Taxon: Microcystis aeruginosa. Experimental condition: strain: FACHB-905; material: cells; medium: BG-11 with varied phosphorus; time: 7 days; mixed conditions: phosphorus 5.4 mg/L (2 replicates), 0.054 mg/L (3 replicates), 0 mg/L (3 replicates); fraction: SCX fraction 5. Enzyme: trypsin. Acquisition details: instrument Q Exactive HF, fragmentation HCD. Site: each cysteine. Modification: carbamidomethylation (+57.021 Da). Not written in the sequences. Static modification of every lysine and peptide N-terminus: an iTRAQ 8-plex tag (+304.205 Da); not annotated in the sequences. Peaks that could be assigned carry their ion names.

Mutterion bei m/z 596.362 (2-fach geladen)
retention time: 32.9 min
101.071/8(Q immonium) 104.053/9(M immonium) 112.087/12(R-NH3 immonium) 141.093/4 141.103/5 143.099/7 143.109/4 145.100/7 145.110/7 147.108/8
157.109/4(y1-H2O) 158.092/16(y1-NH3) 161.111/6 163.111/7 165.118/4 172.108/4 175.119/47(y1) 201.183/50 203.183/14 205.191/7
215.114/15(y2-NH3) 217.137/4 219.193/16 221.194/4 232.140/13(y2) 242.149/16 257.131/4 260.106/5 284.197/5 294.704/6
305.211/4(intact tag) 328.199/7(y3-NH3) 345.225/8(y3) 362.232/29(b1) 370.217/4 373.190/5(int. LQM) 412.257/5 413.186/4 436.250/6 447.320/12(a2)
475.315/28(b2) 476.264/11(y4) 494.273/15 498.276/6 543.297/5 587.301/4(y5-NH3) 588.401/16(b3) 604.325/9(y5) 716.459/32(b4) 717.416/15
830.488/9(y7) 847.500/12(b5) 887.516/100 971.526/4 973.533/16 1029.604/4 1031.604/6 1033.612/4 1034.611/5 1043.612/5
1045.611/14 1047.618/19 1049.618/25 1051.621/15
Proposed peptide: GLLQMIGR
Probability: 0.99
Modifications: only the fixed ones
Chemical formula: C45[13C]7H94N15[15N]O13S
Calculated monoisotopic mass: 1190.7112 Da
Explained intensity: 40%
Cleavages seen: 7 of 7
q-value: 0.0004
Taxon: Microcystis aeruginosa
Observed mass: 1190.709 Da
Stretches of unproven order: none